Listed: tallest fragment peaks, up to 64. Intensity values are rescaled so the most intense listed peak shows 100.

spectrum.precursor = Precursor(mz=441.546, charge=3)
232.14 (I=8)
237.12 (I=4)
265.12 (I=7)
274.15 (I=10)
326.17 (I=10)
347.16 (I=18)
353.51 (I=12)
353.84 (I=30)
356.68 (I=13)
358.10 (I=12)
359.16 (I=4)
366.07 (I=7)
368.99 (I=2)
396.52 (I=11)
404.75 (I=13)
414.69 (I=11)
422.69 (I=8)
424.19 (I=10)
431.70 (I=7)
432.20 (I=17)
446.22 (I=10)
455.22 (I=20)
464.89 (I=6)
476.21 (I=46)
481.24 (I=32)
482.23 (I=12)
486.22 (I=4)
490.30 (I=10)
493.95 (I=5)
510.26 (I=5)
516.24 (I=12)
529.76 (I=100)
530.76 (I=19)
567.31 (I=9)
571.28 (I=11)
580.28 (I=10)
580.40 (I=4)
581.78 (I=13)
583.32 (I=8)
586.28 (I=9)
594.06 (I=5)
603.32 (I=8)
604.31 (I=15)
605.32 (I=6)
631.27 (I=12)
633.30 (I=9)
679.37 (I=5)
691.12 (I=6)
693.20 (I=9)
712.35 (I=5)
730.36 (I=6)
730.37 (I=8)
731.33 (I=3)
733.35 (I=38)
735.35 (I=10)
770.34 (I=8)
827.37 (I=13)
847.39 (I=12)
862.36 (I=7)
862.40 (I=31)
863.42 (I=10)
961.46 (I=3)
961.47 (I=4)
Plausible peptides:
1) YTPVEEKEN(deam)GR (very high, 98%)
Explained intensity: 48%
Bond coverage: 9 of 10
Precursor neutral mass: 1321.616 Da
What each peak is: 232.14 (y2 +GR), 347.16 (y3 +N(deam)), 476.21 (y4 +E), 604.31 (y5 +K), 733.35 (y6 +E), 862.40 (y7 +E), 431.70 (y7++), 961.46 (y8 +V), 481.24 (y8++), 529.76 (y9++ +P), 353.51 (y9+++), 580.28 (y10++ +T), 265.12 (b2 +YT), 422.69 (y7-H2O++), 571.28 (y10-H2O++), 237.12 (a2), 455.22 (internal-PVEE), 516.24 (internal-EEKE)

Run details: Digestion protease: trypsin. Which instrument? timsTOF SCP.